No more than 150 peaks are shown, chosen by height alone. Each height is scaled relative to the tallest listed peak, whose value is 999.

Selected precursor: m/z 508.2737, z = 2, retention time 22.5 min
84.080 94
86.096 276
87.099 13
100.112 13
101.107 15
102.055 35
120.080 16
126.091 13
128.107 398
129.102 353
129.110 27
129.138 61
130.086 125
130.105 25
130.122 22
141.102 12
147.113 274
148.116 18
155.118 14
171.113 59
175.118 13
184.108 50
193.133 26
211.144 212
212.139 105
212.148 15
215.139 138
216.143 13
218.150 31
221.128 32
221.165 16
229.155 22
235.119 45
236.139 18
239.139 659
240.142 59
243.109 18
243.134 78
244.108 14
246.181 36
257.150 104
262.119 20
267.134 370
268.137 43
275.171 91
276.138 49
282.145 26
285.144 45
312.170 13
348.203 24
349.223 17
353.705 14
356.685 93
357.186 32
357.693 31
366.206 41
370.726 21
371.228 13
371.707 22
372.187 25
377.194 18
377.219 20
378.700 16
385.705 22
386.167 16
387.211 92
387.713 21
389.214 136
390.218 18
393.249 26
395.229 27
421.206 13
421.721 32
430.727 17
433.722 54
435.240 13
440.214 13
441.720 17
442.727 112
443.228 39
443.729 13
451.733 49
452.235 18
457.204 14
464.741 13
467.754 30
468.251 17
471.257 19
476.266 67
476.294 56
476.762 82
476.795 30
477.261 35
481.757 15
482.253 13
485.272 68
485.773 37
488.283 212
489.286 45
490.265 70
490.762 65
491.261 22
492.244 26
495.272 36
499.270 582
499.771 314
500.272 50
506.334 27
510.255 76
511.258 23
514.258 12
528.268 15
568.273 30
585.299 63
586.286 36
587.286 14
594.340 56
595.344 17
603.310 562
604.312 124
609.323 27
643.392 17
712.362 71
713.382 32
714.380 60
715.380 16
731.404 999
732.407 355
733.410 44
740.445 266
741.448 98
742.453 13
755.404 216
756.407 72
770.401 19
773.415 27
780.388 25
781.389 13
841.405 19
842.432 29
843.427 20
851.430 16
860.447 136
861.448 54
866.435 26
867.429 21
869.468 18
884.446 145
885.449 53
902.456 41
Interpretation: [Acetyl]-IEKDVNGAK
Posterior probability: 0.85
Modifications: acetylation on the N-terminus
Formula: C43H74N12O16
Calculated monoisotopic mass: 1014.5346 Da
Share of listed intensity explained: 58%
Bond coverage: 8 of 8
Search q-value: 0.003
Observed mass: 1014.533 Da
Residues whose order the peaks leave open: none
Peak annotations: imm K-NH3 at 84.080 | imm L/I at 86.096 | imm L/I 13C at 87.099 | imm K at 101.107 | imm E at 102.055 | a1 at 128.107 | y1-H2O at 129.102 | a1 13C at 129.110 | y1-NH3 at 130.086 | y1 at 147.113 | y1 13C at 148.116 | y2 at 218.150 | internal NGA at 243.109 | a2 at 257.150 | b2-H2O at 267.134 | b2-H2O 13C at 268.137 | y3 at 275.171 | b2 at 285.144 | y7²⁺ at 366.206 | y4-NH3 at 372.187 | internal DVNG at 386.167 | y4 at 389.214 | y4 13C at 390.218 | b3-H2O at 395.229 | y8-H2O²⁺ at 421.721 | y8²⁺ at 430.727 | y5-NH3 at 471.257 | y5 at 488.283 | y5 13C at 489.286 | prec-H2O²⁺ at 499.270 | prec-H2O²⁺ 13C at 499.771 | a4 at 500.272 | b4-H2O at 510.255 | b4-H2O 13C at 511.258 | b4 at 528.268 | y6-H2O at 585.299 | y6-NH3 at 586.286 | y6-NH3 13C at 587.286 | y6 at 603.310 | y6 13C at 604.312 | b5-H2O at 609.323 | y7-NH3 at 714.380 | y7-NH3 13C at 715.380 | y7 at 731.404 | y7 13C at 732.407 | y7 13C2 at 733.410 | b7-H2O at 780.388 | b7-H2O 13C at 781.389 | y8-H2O at 842.432 | b8-H2O at 851.430 | y8 at 860.447 | y8 13C at 861.448

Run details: This one is from Prevotella intermedia ATCC 25611 = DSM 20706. The sample: strain: ATCC 25611. Protease: trypsin. Acquisition instrument: Orbitrap Fusion Lumos.